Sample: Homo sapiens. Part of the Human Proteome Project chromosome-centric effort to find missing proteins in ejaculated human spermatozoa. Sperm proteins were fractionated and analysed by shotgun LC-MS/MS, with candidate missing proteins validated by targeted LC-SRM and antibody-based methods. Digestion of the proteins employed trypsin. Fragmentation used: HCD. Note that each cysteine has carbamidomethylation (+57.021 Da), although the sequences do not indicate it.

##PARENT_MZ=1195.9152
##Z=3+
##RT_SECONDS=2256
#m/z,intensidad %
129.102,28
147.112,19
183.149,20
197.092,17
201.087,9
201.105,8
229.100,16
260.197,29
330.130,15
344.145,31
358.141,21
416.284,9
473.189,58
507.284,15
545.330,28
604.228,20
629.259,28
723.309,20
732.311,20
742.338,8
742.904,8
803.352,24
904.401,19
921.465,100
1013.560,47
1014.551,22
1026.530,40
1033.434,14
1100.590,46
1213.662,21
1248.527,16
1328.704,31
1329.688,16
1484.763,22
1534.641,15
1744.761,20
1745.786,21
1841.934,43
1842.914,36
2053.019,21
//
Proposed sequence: (+42.01)-TAEEMKATESGAQSAPLPMEGVDISPKQDEGVLK (prob. 0.99)
Modifications: acetylation on the N-terminus | Theoretical neutral mass: 3584.7226 Da | Intensity explained: 81% | Cleavages seen: 19 of 33 | From protein: Peptidyl-prolyl cis-trans isomerase FKBP4 (FKBP4, Q02790) | Organism: Homo sapiens
Peak identities: 129.10 = y1-H2O, 147.11 = y1, 197.09 = b2-H2O, 201.09 = int(AE), 201.11 = int(PM-CO), 229.10 = int(PM), 260.20 = y2, 330.13 = int(AEE), 344.15 = b3, 358.14 = int(PME), 416.28 = y4, 473.19 = b4, 507.28 = y9 2+, 545.33 = y5, 604.23 = b5, 629.26 = int(PMEGVD), 723.31 = b14-H2O 2+, 732.31 = b6, 742.90 = y14 2+, 803.35 = b7, 904.40 = b8, 921.47 = y17 2+, 1013.56 = y9, 1026.53 = y19 2+, 1033.43 = b9, 1100.59 = y10, 1213.66 = y11, 1248.53 = b12, 1328.70 = y12, 1534.64 = b15, 1841.93 = y17